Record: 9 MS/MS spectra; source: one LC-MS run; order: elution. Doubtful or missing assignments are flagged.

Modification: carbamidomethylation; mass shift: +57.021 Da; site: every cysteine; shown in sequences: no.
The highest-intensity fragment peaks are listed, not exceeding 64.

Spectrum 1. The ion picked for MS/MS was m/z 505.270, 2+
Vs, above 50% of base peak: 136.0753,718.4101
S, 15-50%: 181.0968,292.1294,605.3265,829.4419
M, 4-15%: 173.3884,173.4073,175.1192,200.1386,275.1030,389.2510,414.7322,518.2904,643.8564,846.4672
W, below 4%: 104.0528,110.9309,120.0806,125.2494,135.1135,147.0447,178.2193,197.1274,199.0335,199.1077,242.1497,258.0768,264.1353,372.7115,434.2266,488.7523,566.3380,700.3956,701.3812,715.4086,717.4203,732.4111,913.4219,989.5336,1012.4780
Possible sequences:
1. YQTELSLR [65%]
2. none of these [35%]
Neutral mass: 1008.525 Da
Explained peaks: imm Y 136.0753, y1 175.1192, a2 264.1353, b2-NH3 275.1030, b2 292.1294, y7-H2O++ 414.7322, y6-H2O 700.3956, y6-NH3 701.3812, y6 718.4101, y7-NH3 829.4419, y7 846.4672

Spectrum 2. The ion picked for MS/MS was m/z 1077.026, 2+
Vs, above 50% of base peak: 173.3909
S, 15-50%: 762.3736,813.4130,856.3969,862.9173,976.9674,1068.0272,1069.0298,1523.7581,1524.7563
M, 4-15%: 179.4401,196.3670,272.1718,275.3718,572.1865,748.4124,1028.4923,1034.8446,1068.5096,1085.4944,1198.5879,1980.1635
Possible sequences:
1. TVIDGGSPIDLTQGTSDSHPR [90%]
PTMs: none; Chemical formula: C89H145N27O35; Organism: Ferrimicrobium acidiphilum; Neutral mass: 2152.037 Da
Explained peaks: y2 272.1718, y14++ 762.3736, y8 856.3969, y17++ 862.9173, y19++ 976.9674, precursor-H2O++ 1068.0272, precursor-NH3++ 1068.5096, y10 1085.4944, y11 1198.5879, y14 1523.7581, b16-H2O 1524.7563

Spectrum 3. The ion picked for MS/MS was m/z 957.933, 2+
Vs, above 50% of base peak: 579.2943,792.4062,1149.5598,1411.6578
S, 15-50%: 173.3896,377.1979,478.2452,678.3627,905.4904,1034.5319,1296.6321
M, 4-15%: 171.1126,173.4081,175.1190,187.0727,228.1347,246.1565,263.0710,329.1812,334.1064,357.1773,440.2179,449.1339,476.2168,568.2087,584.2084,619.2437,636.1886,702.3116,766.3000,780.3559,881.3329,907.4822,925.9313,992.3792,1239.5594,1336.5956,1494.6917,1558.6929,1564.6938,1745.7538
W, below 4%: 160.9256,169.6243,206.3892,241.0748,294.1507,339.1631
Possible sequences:
1. GLGEM(ox)DFDELNVTTMAR [99%]
PTMs: oxidation on M5; Chemical formula: C79H127N21O30S2; Organism: Ferrimicrobium acidiphilum; Neutral mass: 1913.851 Da
Explained peaks: b2 171.1126, y1 175.1190, internal GE 187.0727, b3 228.1347, y2 246.1565, internal M(ox)D 263.0710, a4 329.1812, internal GEM(ox) 334.1064, b4 357.1773, y3 377.1979, b5-CH4SO 440.2179, internal GEM(ox)D 449.1339, y4 478.2452, y5 579.2943, b6 619.2437, y6 678.3627, b7-CH4SO 702.3116, y7 792.4062, b8 881.3329, y8 905.4904, precursor-CH4SO++ 925.9313, y9 1034.5319, y10 1149.5598, y11 1296.6321, y12 1411.6578, y13-CH4SO 1494.6917, y13 1558.6929

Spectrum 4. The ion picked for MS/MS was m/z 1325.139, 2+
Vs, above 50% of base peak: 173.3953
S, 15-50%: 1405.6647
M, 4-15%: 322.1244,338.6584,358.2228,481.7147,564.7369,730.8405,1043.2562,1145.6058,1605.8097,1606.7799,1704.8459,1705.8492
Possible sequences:
1. GATSGNTQEVVSIDVDCDADTLLLR [60%]
2. none of these [40%]
Neutral mass: 2648.263 Da
Explained peaks: y12 1405.6647, y14 1605.8097, y15 1704.8459, y15 13C 1705.8492

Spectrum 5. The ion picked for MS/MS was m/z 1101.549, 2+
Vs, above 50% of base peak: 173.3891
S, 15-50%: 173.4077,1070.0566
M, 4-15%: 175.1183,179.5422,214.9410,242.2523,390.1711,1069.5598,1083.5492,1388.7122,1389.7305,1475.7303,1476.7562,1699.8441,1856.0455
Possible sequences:
1. M(ox)ELLSHSFYLFINSLTDR [90%]
PTMs: oxidation on M1; Chemical formula: C100H152N24O30S; Organism: Ferrimicrobium acidiphilum; Neutral mass: 2201.083 Da
Explained peaks: y1 175.1183, b3 390.1711, y11 1388.7122, y12 1475.7303, y14 1699.8441

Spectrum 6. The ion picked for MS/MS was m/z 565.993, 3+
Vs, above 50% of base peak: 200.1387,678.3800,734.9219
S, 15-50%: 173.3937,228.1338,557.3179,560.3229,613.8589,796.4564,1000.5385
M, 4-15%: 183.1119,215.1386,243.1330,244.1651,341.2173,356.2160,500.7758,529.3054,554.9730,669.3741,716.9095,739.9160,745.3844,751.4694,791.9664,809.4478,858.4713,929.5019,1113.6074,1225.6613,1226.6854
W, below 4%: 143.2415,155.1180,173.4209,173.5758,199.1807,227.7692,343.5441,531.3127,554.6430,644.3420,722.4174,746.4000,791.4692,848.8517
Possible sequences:
1. NLLEILAALTDREPK [99%]
PTMs: none; Chemical formula: C75H130N20O24; Organism: Ferrimicrobium acidiphilum; Neutral mass: 1694.957 Da
Explained peaks: a2 200.1387, internal LT 215.1386, b2 228.1338, internal LE 243.1330, y2 244.1651, b3 341.2173, internal LLE 356.2160, y9++ 500.7758, y4 529.3054, y10++ 557.3179, precursor-NH3+++ 560.3229, y11++ 613.8589, y5 644.3420, y12-H2O++ 669.3741, y12++ 678.3800, y13++ 734.9219, y6 745.3844, y14++ 791.4692, y14++ 13C 791.9664, y7 858.4713, y8 929.5019, y9 1000.5385, y10 1113.6074

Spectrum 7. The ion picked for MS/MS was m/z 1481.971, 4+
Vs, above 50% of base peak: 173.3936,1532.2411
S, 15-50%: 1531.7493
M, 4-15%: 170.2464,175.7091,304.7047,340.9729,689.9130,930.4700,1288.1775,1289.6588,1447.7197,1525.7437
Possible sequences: no reliable match
Neutral mass: 5923.855 Da

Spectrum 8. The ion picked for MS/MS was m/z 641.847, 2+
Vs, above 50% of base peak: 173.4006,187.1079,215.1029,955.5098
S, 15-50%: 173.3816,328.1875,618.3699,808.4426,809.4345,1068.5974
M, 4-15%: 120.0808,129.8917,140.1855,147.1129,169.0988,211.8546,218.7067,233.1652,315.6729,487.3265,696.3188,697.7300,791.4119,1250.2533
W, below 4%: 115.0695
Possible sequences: unknown
Neutral mass: 1281.679 Da

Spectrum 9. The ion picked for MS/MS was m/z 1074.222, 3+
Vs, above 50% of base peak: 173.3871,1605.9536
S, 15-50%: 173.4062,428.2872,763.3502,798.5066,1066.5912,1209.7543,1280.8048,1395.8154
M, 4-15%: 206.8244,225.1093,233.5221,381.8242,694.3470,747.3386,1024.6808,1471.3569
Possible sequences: no peptide assigned
Neutral mass: 3219.644 Da

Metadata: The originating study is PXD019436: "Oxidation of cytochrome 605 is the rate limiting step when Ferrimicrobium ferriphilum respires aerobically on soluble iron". The biological source of the sample is Ferrimicrobium acidiphilum DSM 19497. Experimental condition: run type: fraction series; strain: DSM 19497; material: cells; fraction: basic reverse phase fraction 07. Proteins were digested with trypsin. The measurements used Orbitrap Fusion as the mass spectrometer and HCD for fragmentation.